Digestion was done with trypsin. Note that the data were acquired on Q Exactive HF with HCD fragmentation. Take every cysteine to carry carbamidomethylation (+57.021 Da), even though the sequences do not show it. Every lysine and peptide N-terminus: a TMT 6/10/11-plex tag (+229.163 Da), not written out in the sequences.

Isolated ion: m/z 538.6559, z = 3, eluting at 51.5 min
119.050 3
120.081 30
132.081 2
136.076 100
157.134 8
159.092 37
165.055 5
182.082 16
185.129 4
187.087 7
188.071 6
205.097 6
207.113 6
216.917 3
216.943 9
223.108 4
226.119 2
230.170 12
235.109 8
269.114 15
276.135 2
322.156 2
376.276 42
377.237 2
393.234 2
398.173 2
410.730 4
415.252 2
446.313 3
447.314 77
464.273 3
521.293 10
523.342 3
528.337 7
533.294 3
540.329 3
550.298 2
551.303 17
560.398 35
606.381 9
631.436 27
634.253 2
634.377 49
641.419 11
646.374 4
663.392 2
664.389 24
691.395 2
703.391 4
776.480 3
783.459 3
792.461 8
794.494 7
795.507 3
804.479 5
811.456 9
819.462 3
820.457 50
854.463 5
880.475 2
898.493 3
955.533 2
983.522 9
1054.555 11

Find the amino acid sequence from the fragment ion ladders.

Converting the precursor at m/z 538.6559 (3+) to neutral mass gives 1612.946 Da.

y series | from C-terminus | start H2O + H+ (19.018):
y1 376.276: +357.258 = K(+229.16)
y2 447.314: +71.038 = A
y3 560.398: +113.084 = L/I
y4 631.436: +71.038 = A
y5 794.494: +163.058 = Y
The last y ion falls 819.46 short of MH+, which corresponds to an unread stretch

The b series goes from the N-terminus, and its starting value is a proton (1.007):
b1 377.237: +376.230 = F with the terminal +229.16
b2 464.273: +87.036 = S
b3 521.293: +57.020 = G
b4 634.377: +113.084 = L/I
b5 820.457: +186.080 = W
b6 983.522: +163.065 = Y
b7 1054.555: +71.033 = A
From the end of the b ladder to the whole peptide (MH+, less water): 541.39 = an unread stretch

So the match is FSGLWYAIAK, and its mass works out to 1612.938 Da. The masses do not tell L from I, so that choice is not read from the ladders.

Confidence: 99%
Peaks accounted for:
m/z 136.076: imm(Y)
m/z 447.314: y2
m/z 820.457: b5
m/z 634.377: b4
m/z 376.276: y1
m/z 159.092: imm(W)
m/z 560.398: y3
m/z 120.081: imm(F)
m/z 631.436: y4
m/z 230.170: tag ion
m/z 1054.555: b7
m/z 521.293: b3
m/z 606.381: a4
m/z 983.522: b6
m/z 157.134: internal-AI-CO
m/z 792.461: a5
m/z 235.109: internal-YA
m/z 794.494: y5
m/z 207.113: internal-YA-CO
m/z 185.129: internal-AI
m/z 464.273: b2
m/z 377.237: b1